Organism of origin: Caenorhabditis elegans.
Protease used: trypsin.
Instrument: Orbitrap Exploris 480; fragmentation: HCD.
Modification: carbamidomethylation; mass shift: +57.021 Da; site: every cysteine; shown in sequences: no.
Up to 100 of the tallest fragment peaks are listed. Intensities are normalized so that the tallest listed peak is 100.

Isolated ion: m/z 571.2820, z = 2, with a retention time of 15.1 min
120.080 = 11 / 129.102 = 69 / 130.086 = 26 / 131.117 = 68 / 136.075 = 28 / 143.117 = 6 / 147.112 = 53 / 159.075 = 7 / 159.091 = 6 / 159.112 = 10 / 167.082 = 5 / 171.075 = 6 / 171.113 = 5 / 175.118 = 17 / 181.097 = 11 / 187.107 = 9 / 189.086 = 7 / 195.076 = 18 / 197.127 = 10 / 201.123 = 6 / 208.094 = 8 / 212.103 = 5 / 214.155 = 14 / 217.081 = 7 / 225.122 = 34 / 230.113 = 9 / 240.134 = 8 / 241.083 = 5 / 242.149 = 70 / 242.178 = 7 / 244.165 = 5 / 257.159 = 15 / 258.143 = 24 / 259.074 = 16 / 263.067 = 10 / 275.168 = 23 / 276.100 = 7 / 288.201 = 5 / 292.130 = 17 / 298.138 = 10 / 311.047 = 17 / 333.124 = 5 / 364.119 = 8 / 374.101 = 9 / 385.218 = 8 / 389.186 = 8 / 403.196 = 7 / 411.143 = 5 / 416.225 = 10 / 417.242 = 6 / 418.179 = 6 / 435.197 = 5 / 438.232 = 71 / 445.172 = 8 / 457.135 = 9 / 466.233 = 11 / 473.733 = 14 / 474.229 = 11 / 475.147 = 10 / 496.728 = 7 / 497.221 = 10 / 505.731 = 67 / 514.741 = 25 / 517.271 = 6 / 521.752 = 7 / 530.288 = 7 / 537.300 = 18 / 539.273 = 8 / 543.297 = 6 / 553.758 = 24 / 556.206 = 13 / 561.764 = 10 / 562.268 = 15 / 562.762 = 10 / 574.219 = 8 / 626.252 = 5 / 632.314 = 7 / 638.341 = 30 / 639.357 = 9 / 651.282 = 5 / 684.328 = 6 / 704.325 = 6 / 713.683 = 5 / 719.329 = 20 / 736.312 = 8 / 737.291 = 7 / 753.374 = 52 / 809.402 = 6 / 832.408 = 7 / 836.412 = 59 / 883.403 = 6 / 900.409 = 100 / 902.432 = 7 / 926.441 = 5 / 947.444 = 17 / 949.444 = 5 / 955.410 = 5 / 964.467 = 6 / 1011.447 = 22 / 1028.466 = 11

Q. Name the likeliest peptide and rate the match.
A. IQM[+15.9949]DTVYQK
Confidence: very strong

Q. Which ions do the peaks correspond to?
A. y1-18 (129.102), y1-17 (130.086), immonium Y (136.075), y1 (147.112), int. DT-28 (189.086), int. TV (201.123), a2 (214.155), int. DT (217.081), b2-17 (225.122), b2 (242.149), y2-18 (257.159), y2-17 (258.143), int. M[+15.9949]D (263.067), y2 (275.168), int. QM[+15.9949] (276.100), int. YQ (292.130), b3 (389.186), y3 (438.232), y8-18(2+) (505.731), y8(2+) (514.741), y4 (537.300), p-18(2+) (562.268), p-17(2+) (562.762), y5 (638.341), b6 (704.325), y6 (753.374), y7-64 (836.412), y7 (900.409), y8-64 (964.467), y8-17 (1011.447), y8 (1028.466)

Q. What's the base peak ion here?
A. m/z 900.409 represents y7, namely the last 7 residues (MDTVYQK), charge 1+.

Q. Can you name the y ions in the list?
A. y1, y2, y3, y4, y5, y6, y7 and y8.

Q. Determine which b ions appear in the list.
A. b2, b3 and b6.